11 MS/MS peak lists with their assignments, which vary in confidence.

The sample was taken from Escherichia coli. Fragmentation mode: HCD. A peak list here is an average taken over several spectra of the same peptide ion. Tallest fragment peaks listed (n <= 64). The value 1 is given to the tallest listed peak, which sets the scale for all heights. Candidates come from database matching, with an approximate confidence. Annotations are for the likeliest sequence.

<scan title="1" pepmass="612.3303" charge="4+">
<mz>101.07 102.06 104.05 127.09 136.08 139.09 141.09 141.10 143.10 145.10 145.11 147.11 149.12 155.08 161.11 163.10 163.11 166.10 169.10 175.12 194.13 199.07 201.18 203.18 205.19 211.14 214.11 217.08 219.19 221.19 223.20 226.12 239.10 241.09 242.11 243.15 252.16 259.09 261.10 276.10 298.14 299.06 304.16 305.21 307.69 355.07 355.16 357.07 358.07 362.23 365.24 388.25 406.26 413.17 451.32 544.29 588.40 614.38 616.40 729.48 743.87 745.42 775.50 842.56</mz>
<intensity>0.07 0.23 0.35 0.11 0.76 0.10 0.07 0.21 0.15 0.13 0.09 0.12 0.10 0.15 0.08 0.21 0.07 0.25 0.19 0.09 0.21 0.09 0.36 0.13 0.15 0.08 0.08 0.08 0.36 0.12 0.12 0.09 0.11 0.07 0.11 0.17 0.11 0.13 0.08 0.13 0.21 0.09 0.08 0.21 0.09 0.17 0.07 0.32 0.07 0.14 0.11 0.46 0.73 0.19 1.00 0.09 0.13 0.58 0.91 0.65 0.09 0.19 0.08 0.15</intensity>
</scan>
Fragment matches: y1 451.32 | y2 614.38 | y2 2+ 307.69 | y3 745.42 | b1 406.26 | b3 616.40 | b4 729.48 | b5 842.56 | a3 588.40 | internal-GP-CO 127.09 | internal-PA-CO 141.10 | internal-GP 155.08 | internal-PA 169.10 | internal-SE-H2O 199.07 | internal-PL 211.14 | internal-SE 217.08 | internal-GPA 226.12 | internal-SGP 242.11 | internal-PAE 298.14 | internal-GPAE 355.16 | internal-PAED 413.17 | imm(E) 102.06 | imm(M) 104.05 | imm(Y) 136.08 | intact tag 305.21
Proposed sequence: (itraq8)-TPLIISGPAEDSSEMYK(itraq8)
Confidence in the match: 90%

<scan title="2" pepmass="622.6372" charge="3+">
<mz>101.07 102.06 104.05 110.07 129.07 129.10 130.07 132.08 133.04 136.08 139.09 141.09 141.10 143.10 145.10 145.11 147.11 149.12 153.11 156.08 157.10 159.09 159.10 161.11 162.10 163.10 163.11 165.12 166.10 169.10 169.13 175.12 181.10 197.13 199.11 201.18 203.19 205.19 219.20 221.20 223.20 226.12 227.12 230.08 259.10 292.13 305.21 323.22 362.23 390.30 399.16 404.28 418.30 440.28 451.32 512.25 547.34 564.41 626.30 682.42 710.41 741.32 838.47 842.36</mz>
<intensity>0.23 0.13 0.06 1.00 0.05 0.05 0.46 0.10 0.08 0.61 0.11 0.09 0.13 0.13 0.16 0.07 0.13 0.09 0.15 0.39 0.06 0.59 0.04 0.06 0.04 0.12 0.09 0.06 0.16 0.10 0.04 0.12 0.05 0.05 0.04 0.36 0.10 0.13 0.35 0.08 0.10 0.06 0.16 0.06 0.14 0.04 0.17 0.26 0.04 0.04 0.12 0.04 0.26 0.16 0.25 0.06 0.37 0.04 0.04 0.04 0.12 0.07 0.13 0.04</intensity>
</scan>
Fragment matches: y1 156.08 | y2 227.12 | y4 399.16 | y5 512.25 | y6 626.30 | y7 741.32 | y8 842.36 | b1 418.30 | b2 547.34 | b3 710.41 | b4 838.47 | a1 390.30 | a3 682.42 | internal-N(deam)N 230.08 | internal-YQ 292.13 | imm(Q) 101.07 | imm(E) 102.06 | imm(H) 110.07 | imm(Y) 136.08 | imm(W) 159.09 | intact tag 305.21
Proposed sequence: (itraq8)-LEYQWTN(deam)NIGDAH
Confidence in the match: 85%
Next best: (itraq8)-LEYQWTNN(deam)IGDAH (10%)
These differ only in where the modification sits.

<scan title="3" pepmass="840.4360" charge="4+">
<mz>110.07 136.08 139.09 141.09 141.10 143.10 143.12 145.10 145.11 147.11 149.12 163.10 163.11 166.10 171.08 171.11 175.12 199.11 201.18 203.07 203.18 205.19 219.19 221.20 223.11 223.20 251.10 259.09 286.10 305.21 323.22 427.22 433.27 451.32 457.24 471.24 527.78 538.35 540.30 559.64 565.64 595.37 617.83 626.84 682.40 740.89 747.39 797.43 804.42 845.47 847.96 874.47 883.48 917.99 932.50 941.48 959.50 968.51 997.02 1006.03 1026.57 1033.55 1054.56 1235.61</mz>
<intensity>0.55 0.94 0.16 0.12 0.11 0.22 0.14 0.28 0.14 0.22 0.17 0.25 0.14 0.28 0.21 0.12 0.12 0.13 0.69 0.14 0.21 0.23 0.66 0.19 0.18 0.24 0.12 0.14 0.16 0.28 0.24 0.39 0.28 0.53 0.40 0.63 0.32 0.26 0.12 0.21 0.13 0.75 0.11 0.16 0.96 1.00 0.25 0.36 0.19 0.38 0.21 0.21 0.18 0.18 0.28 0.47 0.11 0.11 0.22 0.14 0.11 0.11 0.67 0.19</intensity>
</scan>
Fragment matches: y1 451.32 | y2 538.35 | y3 595.37 | y4 682.40 | y5 845.47 | y6 932.50 | y7 1033.55 | y9 1235.61 | b1 433.27 | b4 747.39 | b5 804.42 | b6 941.48 | b6 2+ 471.24 | b7 1054.56 | b7 2+ 527.78 | b9 2+ 626.84 | b11 2+ 740.89 | b12 2+ 797.43 | b13 2+ 847.96 | b14 2+ 883.48 | b17 2+ 1006.03 | b9-H2O 2+ 617.83 | b14-H2O 2+ 874.47 | b15-H2O 2+ 917.99 | b16-H2O 2+ 968.51 | b17-H2O 2+ 997.02 | a7 1026.57 | internal-GI-CO 143.12 | internal-GI 171.11 | internal-PT 199.11 | internal-SD 203.07 | internal-SY-CO 223.11 | internal-SY 251.10 | internal-PTLD 427.22 | internal-PTLDL 540.30 | imm(H) 110.07 | imm(Y) 136.08 | intact tag 305.21
Proposed sequence: (itraq8)-QAQDGHLPTLDLTASTGISDTSYSGSK(itraq8)
Confidence in the match: 99%

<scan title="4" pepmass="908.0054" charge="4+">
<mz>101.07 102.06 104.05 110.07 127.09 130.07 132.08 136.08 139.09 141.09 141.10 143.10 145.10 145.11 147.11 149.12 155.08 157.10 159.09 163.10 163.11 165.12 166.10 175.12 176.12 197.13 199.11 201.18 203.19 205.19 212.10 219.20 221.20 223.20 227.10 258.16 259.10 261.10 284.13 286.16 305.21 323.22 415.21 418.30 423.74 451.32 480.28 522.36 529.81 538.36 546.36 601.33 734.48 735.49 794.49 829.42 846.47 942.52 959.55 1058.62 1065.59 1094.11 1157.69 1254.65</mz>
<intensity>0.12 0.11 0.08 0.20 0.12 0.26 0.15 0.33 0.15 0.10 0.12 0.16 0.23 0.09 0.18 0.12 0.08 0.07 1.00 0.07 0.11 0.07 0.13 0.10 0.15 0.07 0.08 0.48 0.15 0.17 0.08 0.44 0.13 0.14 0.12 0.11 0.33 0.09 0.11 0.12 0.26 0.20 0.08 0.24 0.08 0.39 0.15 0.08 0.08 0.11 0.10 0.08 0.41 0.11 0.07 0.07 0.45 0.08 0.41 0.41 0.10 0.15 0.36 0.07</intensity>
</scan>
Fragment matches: y1 451.32 | y2 538.36 | y4 734.48 | y13 2+ 1065.59 | y14 2+ 1094.11 | b1 418.30 | b2 546.36 | b5 846.47 | b6 959.55 | b7 1058.62 | b8 1157.69 | b6-NH3 942.52 | internal-GPE 284.13 | imm(Q) 101.07 | imm(E) 102.06 | imm(M) 104.05 | imm(W) 159.09 | intact tag 305.21 | y4 13C 735.49
Proposed sequence: (itraq8)-LQNADLVVWVGPEMEAFMQK(itraq8)PVSK(itraq8)
Confidence in the match: 90%

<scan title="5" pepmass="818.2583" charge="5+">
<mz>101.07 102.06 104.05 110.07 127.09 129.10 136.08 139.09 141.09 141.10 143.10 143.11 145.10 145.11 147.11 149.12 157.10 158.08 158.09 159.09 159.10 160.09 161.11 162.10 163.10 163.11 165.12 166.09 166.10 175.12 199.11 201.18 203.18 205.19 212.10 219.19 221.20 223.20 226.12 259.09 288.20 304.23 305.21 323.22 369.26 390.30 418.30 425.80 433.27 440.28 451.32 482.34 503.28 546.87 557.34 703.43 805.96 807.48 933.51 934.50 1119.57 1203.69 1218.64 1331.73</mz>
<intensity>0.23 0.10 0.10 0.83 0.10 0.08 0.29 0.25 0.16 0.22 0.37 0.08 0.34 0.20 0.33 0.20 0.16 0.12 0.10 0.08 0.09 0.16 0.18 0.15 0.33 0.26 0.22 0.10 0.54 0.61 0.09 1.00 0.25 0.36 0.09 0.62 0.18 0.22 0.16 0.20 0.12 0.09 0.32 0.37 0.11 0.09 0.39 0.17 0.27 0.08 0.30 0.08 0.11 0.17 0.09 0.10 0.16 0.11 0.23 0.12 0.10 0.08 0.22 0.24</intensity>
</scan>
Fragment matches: y1 175.12 | y5 557.34 | y7 807.48 | y11 1203.69 | b1 2+ 369.26 | b2 2+ 425.80 | b3 2+ 482.34 | b4 2+ 546.87 | b9 2+ 805.96 | y1-NH3 158.09 | imm(Q) 101.07 | imm(E) 102.06 | imm(H) 110.07 | intact tag 305.21
Proposed sequence: (itraq8)-K(itraq8)ILEVSGC(cam)DPQTTELDGK(itraq8)PLADHLLAPTR
Confidence in the match: 90%

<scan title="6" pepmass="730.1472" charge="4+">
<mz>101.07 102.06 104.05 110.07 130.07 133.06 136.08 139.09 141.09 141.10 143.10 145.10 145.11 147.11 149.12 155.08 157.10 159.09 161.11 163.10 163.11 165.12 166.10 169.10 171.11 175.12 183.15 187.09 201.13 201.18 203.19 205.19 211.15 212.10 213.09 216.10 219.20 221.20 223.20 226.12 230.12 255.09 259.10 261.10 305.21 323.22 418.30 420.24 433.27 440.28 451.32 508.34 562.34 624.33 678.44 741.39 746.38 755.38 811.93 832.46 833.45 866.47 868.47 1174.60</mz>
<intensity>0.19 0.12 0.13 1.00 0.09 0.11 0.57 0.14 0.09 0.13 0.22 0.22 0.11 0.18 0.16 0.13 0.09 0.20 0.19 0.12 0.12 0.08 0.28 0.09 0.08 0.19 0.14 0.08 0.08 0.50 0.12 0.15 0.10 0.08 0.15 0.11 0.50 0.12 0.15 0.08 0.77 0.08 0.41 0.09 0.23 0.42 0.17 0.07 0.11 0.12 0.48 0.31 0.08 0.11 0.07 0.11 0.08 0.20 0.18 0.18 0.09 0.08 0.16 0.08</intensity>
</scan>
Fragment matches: y1 451.32 | y2 508.34 | y4 678.44 | b1 433.27 | b5 832.46 | imm(Q) 101.07 | imm(Y) 136.08 | intact tag 305.21 | b5 13C 833.45
Proposed sequence: (itraq8)-QVADNPGGAYNPLFLYGGTGLGK(itraq8)
Confidence in the match: 60%

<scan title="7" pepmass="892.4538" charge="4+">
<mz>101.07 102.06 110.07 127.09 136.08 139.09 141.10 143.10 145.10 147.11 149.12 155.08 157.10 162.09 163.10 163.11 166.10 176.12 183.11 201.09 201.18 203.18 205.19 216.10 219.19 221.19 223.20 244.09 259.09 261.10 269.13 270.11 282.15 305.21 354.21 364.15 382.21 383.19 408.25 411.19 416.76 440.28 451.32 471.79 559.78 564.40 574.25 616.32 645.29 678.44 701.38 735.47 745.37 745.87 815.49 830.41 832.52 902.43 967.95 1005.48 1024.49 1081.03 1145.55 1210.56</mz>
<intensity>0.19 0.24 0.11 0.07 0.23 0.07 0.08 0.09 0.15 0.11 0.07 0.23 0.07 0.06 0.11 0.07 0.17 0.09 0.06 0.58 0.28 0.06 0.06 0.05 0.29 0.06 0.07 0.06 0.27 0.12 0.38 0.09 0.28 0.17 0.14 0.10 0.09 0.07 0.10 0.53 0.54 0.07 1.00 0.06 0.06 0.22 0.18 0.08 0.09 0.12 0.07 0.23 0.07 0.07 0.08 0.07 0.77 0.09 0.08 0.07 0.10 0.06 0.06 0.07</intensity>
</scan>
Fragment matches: y1 451.32 | y2 564.40 | y3 678.44 | y4 735.47 | y5 832.52 | y5 2+ 416.76 | b14 2+ 902.43 | b15 2+ 967.95 | b16 2+ 1024.49 | b17 2+ 1081.03 | b18 2+ 1145.55 | y5-NH3 815.49 | y5-NH3 2+ 408.25 | internal-ADG 244.09 | internal-PGN 269.13 | internal-GPD 270.11 | internal-AEY 364.15 | internal-PGNI 382.21 | internal-IGPD 383.19 | imm(Q) 101.07 | imm(E) 102.06 | imm(H) 110.07 | imm(Y) 136.08 | intact tag 305.21
Proposed sequence: (itraq8)-Q(pyro)VAEYADGIGPDYHMLIEETSQPGNIK(itraq8)
Confidence in the match: 90%

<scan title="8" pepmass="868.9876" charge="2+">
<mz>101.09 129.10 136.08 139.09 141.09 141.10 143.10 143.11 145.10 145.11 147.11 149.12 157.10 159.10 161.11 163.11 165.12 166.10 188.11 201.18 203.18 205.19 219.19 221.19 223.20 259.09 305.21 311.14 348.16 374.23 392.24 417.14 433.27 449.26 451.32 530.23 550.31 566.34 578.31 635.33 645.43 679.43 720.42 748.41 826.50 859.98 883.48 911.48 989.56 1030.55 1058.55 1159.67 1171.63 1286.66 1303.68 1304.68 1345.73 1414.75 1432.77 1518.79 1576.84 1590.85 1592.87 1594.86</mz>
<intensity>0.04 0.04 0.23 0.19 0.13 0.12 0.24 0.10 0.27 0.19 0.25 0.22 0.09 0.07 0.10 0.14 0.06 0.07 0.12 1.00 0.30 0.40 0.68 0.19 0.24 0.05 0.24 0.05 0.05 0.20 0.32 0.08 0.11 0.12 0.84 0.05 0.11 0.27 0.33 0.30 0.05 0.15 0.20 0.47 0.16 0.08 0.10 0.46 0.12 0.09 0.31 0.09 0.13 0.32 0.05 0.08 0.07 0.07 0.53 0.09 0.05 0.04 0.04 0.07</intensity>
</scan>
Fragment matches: y1 451.32 | y2 566.34 | y3 679.43 | y4 826.50 | y5 989.56 | y7 1159.67 | y9 1345.73 | b1 392.24 | b2 449.26 | b3 578.31 | b4 635.33 | b5 748.41 | b6 911.48 | b7 1058.55 | b8 1171.63 | b9 1286.66 | a3 550.31 | a5 720.42 | a6 883.48 | a7 1030.55 | precursor-H2O 2+ 859.98 | imm(Y) 136.08 | intact tag 305.21
Proposed sequence: (itraq8)-SGEGLYFIDK(itraq8)
Confidence in the match: 99%

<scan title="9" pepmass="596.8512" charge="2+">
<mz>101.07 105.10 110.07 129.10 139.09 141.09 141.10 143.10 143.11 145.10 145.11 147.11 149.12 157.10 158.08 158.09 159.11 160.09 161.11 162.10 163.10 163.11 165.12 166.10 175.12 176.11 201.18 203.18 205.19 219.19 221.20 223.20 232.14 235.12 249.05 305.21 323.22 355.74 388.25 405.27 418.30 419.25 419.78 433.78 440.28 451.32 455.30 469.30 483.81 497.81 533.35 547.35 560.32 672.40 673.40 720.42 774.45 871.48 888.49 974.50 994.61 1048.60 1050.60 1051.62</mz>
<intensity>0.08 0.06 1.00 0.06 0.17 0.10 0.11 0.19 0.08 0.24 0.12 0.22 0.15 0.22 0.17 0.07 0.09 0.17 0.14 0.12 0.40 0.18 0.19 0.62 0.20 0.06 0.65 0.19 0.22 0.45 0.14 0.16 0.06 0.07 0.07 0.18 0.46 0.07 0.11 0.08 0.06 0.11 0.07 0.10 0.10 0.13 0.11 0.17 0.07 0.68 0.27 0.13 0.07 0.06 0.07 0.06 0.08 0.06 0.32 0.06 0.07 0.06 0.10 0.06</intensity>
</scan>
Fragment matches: y1 175.12 | y2 232.14 | y5 560.32 | y6 673.40 | y7 774.45 | b1 419.25 | b4 720.42 | y1-NH3 158.09 | imm(Q) 101.07 | intact tag 305.21
Proposed sequence: (itraq8)-NTLSLQGR
Confidence in the match: 90%

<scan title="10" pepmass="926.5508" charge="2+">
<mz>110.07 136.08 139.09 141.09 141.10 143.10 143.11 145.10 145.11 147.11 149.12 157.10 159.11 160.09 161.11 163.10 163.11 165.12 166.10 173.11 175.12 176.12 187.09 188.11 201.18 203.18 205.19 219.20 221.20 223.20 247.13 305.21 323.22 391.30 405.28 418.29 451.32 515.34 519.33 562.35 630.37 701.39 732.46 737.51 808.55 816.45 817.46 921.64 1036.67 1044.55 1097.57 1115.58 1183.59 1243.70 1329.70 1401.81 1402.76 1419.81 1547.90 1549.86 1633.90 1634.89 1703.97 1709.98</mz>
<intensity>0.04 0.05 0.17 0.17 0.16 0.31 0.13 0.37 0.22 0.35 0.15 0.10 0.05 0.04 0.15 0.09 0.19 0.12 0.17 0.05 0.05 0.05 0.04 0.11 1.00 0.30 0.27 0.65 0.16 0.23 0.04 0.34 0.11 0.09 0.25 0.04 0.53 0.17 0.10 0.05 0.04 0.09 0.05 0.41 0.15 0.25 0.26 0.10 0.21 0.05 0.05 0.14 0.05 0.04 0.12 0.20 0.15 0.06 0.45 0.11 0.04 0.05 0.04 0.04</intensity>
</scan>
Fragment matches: y1 451.32 | y4 816.45 | y6 1044.55 | y7 1115.58 | b1 737.51 | b2 808.55 | b3 921.64 | b4 1036.67 | b5 2+ 562.35 | b7 1401.81 | b7 2+ 701.39 | y7-H2O 1097.57 | imm(Y) 136.08 | intact tag 305.21 | y4 13C 817.46
Proposed sequence: (itraq8)-K(itraq8)ALDSYDK(itraq8)
Confidence in the match: 99%

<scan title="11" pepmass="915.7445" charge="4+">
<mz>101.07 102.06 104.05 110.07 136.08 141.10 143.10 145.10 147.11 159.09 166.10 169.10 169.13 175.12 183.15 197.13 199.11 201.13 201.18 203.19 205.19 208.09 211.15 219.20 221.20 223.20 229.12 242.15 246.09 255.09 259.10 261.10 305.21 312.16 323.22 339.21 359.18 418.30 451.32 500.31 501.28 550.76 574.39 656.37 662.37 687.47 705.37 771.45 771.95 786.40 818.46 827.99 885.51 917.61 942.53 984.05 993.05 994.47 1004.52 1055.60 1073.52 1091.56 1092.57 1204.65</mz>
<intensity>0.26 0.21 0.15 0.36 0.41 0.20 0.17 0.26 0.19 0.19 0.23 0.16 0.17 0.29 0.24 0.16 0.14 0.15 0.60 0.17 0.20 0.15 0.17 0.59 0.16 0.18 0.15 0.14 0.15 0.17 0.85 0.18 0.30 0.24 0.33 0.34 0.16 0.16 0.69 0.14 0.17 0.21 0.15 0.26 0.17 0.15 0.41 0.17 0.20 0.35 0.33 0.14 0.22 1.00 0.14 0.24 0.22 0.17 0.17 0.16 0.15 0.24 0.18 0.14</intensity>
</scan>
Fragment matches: y1 175.12 | y6 705.37 | y7 818.46 | y9 1004.52 | y10 1091.56 | y11 1204.65 | b3 2+ 500.31 | b8 2+ 771.45 | b9 2+ 827.99 | b10 2+ 885.51 | b11 2+ 942.53 | b12 2+ 993.05 | b12-H2O 2+ 984.05 | imm(Q) 101.07 | imm(E) 102.06 | intact tag 305.21 | b8 2+ 13C 771.95 | y10 13C 1092.57
Proposed sequence: (itraq8)-K(itraq8)FN(deam)QLATEIDNTVVLC(cam)ISADLPFAQSR
Confidence in the match: 98%